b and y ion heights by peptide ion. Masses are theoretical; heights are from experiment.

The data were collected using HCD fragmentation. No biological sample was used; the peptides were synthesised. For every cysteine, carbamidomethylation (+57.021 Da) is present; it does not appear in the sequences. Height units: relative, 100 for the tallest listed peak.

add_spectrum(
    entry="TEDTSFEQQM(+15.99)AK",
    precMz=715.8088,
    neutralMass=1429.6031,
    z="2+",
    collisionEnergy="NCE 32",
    Mz=np.array([147.113, 218.150, 231.098, 346.124, 365.185, 447.172, 449.210, 493.244, 534.204, 621.302, 681.273, 750.345, 897.413, 984.445, 1085.493, 1200.520]),
    rel=np.array([13, 12, 100, 62, 31, 15, 1, 22, 5, 31, 2, 56, 63, 69, 30, 62]),
    label=["y1", "y2", "b2", "b3", "y3", "b4", "y7 2+", "y4", "b5", "y5", "b6", "y6", "y7", "y8", "y9", "y10"]
)

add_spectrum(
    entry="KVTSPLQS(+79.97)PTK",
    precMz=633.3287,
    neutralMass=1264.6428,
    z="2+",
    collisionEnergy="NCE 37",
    Mz=np.array([147.113, 228.171, 248.160, 329.218, 345.213, 416.250, 512.212, 626.387, 850.407, 937.439, 1038.487, 1137.555]),
    rel=np.array([47, 76, 29, 18, 100, 24, 18, 18, 82, 29, 82, 24]),
    label=["y1", "b2", "y2", "b3", "y3", "b4", "y4", "b6", "y7", "y8", "y9", "y10"]
)

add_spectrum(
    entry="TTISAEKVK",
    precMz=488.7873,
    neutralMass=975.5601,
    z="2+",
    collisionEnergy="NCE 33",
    Mz=np.array([147.113, 203.103, 246.181, 374.276, 387.740, 503.319, 574.356, 661.388, 774.472, 875.520]),
    rel=np.array([23, 35, 5, 7, 6, 5, 22, 100, 64, 5]),
    label=["y1", "b2", "y2", "y3", "y7 2+", "y4", "y5", "y6", "y7", "y8"]
)

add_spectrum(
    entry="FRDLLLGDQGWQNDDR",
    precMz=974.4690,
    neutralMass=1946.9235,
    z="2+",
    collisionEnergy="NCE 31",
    Mz=np.array([175.119, 290.146, 419.204, 758.456, 930.504, 1018.434, 1190.482, 1303.566, 1416.650, 1529.734, 1644.761, 1658.792, 1773.819]),
    rel=np.array([55, 73, 27, 9, 100, 64, 27, 18, 9, 9, 9, 45, 27]),
    label=["y1", "y2", "b3", "b6", "b8", "y8", "y10", "y11", "y12", "y13", "y14", "b14", "b15"]
)

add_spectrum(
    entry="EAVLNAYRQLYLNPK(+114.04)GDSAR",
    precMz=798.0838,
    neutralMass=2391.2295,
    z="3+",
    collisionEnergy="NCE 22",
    Mz=np.array([175.119, 201.087, 300.155, 333.188, 413.239, 422.717, 448.215, 479.739, 505.237, 523.275, 527.282, 536.281, 579.817, 598.320, 617.812, 661.349, 674.354, 717.891, 738.384, 747.374, 774.912, 816.434, 844.427, 897.966, 917.484, 933.484, 944.507, 958.470, 990.506, 1030.532, 1045.542, 1047.048, 1071.554, 1096.582, 1109.566, 1158.627, 1234.617, 1321.690, 1434.774, 1548.817]),
    rel=np.array([3, 15, 21, 10, 7, 100, 3, 45, 18, 20, 4, 16, 28, 5, 10, 44, 2, 24, 3, 4, 18, 9, 82, 13, 2, 14, 4, 39, 33, 5, 5, 26, 17, 7, 2, 16, 8, 10, 13, 19]),
    label=["y1", "b2", "b3", "y3", "b4", "y7 2+", "y4", "y8 2+", "y5", "b9 2+", "b5", "y9 2+", "b10 2+", "b6", "y10 2+", "b11 2+", "y11 2+", "b12 2+", "y12 2+", "y6", "b13 2+", "y13 2+", "y7", "y14 2+", "b8", "y15 2+", "b15 2+", "y8", "y16 2+", "b17 2+", "b9", "y17 2+", "y9", "y18 2+", "b19 2+", "b10", "y10", "b11", "b12", "b13"]
)

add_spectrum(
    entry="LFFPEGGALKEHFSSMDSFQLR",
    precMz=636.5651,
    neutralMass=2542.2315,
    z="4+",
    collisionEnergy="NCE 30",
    Mz=np.array([175.119, 261.160, 288.203, 408.228, 416.262, 492.234, 563.330, 618.305, 650.362, 677.814, 680.327, 712.677, 742.335, 761.700, 765.389, 806.383, 862.925, 896.429, 898.443, 926.954, 955.465, 983.461, 1019.986, 1068.513, 1070.494, 1217.562, 1354.621, 1483.663]),
    rel=np.array([8, 48, 5, 2, 10, 1, 10, 1, 21, 7, 4, 100, 5, 52, 21, 6, 5, 11, 5, 5, 39, 15, 30, 24, 26, 10, 5, 4]),
    label=["y1", "b2", "y2", "b3", "y3", "y8 2+", "y4", "y16 3+", "y5", "y11 2+", "y18 3+", "y19 3+", "y12 2+", "y20 3+", "y6", "y13 2+", "y14 2+", "y7", "y15 2+", "y16 2+", "y17 2+", "y8", "y18 2+", "y19 2+", "y9", "y10", "y11", "y12"]
)

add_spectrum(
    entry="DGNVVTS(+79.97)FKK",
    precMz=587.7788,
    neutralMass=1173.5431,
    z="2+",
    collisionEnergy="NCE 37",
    Mz=np.array([147.113, 173.056, 275.208, 287.099, 386.167, 395.199, 422.276, 690.322, 789.391, 888.459]),
    rel=np.array([14, 30, 15, 100, 22, 3, 20, 3, 15, 6]),
    label=["y1", "b2", "y2", "b3", "b4", "y6 2+", "y3", "y5", "y6", "y7"]
)